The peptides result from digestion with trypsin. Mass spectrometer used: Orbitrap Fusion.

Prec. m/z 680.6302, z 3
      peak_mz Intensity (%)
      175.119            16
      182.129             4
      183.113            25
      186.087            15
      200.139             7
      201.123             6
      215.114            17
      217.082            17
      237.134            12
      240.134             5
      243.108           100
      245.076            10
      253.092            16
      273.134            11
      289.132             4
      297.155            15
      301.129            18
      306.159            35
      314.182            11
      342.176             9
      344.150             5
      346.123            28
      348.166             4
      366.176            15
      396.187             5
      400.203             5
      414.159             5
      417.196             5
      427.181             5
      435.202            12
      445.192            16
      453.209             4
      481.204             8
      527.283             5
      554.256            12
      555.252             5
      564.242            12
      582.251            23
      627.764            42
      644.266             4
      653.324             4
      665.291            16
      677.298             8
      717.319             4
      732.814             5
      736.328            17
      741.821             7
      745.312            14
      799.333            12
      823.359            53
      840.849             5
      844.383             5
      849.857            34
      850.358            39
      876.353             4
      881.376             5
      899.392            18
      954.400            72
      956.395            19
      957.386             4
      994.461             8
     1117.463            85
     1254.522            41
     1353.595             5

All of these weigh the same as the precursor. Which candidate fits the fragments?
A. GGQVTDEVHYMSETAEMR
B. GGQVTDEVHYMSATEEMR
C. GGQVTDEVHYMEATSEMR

Answer: B (GGQVTDEVHYMSATEEMR). Compare the matched b and y ions: 17 for A, 19 for B and 16 for C.

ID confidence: confident
Fragment matches:
* 175.12 = y1
* 183.11 = VT-18 internal
* 186.09 = GQ internal
* 201.12 = VT internal
* 215.11 = a3
* 217.08 = TD internal
* 237.13 = VH internal
* 243.11 = b3
* 245.08 = DE internal
* 273.13 = HY-28 internal
* 289.13 = y2-17
* 301.13 = HY internal
* 306.16 = y2
* 314.18 = a4
* 342.18 = b4
* 346.12 = TDE internal
* 348.17 = EVH-18 internal
* 366.18 = EVH internal
* 435.20 = y3
* 445.19 = VTDE internal
* 453.21 = b9-18^2
* 481.20 = DEVH internal
* 564.24 = y4
* 627.76 = y10^2
* 644.27 = b12-17^2
* 665.29 = y5
* 677.30 = y11^2
* 732.81 = y12-18^2
* 736.33 = y6
* 741.82 = y12^2
* 799.33 = y13^2
* 823.36 = y7
* 840.85 = y14-18^2
* 849.86 = y14^2
* 850.36 = y14^2+i
* 899.39 = y15^2
* 954.40 = y8
* 1117.46 = y9
* 1254.52 = y10
* 1353.60 = y11